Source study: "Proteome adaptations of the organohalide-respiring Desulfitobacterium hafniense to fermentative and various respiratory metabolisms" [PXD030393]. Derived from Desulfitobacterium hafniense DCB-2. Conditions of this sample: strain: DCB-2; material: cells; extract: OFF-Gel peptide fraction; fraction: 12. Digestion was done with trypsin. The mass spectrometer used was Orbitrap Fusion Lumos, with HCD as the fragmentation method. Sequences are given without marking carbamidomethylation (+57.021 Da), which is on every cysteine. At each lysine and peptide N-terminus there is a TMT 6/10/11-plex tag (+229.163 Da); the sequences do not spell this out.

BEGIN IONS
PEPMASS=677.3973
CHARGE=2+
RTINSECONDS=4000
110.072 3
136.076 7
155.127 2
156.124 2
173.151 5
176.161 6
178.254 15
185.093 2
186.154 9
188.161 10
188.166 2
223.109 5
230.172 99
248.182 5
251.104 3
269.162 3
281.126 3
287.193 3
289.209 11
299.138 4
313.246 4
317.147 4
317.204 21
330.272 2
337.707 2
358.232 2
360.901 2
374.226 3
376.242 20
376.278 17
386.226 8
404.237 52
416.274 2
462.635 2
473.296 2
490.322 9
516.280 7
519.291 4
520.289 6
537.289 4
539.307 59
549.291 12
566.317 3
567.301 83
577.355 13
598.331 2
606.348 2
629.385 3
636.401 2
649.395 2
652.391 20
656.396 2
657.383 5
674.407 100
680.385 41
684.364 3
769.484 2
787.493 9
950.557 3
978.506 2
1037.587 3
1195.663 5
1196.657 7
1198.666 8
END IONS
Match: SSYIPSNK [0.99]
PTMs: only the fixed ones | Molecular formula: C55[13C]8H102N12[15N]2O18 | Calculated monoisotopic mass: 1352.7706 Da | Share of listed intensity explained: 81% | Bonds covered: 7 of 7 | Protein: VanW family protein (Dhaf_4437, B8FVP0) | Position in protein: 431-438 | Measured neutral mass: 1352.780 Da
Ions assigned: immonium Y at 136.076, internal-PS at 185.093, internal-SY-CO at 223.109, cleaved tag at 230.172, internal-SY at 251.104, internal-PSN-H2O at 281.126, a1 at 289.209, internal-PSN at 299.138, b1 at 317.204, y4++ at 337.707, a2 at 376.242, y1 at 376.278, b2-H2O at 386.226, b2 at 404.237, y2-NH3 at 473.296, y2 at 490.322, a3 at 539.307, b3-H2O at 549.291, b3 at 567.301, y3 at 577.355, a4 at 652.391, y4-H2O at 656.396, y4-NH3 at 657.383, y4 at 674.407, b4 at 680.385, y5-H2O at 769.484, y5 at 787.493, y6 at 950.557, b7 at 978.506, y7 at 1037.587